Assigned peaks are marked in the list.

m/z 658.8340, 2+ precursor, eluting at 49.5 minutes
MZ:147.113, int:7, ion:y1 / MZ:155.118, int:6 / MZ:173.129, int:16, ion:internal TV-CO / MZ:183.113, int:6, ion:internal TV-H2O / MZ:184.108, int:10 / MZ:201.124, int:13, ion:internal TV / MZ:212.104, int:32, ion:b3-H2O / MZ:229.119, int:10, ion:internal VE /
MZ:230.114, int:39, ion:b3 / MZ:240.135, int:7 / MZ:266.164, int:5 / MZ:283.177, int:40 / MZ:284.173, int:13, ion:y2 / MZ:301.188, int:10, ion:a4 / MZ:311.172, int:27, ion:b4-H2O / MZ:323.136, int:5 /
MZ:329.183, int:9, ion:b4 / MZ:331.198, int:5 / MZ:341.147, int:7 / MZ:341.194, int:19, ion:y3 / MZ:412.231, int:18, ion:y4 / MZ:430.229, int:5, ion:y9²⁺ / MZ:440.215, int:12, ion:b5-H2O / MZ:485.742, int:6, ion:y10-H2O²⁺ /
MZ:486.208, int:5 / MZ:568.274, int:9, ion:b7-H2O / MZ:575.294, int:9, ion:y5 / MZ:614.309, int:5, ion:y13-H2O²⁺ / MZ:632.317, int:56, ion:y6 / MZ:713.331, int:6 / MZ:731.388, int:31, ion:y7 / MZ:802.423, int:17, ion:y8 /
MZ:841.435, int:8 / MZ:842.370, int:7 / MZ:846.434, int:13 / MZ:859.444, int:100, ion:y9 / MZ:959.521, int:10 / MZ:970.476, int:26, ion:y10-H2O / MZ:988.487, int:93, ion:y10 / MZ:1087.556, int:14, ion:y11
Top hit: AGTVEGAVGYAGHK, very high, 99%
Error: +1.0 ppm
Share of listed intensity explained: 82%
Backbone bonds with an ion: 11 of 13
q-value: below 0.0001
Termini: one end was not made by the enzyme
Residues whose order the peaks leave open: A1-T3

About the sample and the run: The biological source of the sample is Arabidopsis thaliana. Sample conditions: strain: Col-0; material: seedlings, 7-day-old; extract: streptavidin pull-down of biotinylated proteins, on-bead trypsin digest. Cleavage enzyme: trypsin. For these measurements the instrument was Orbitrap Exploris 480 and fragmentation was done by HCD.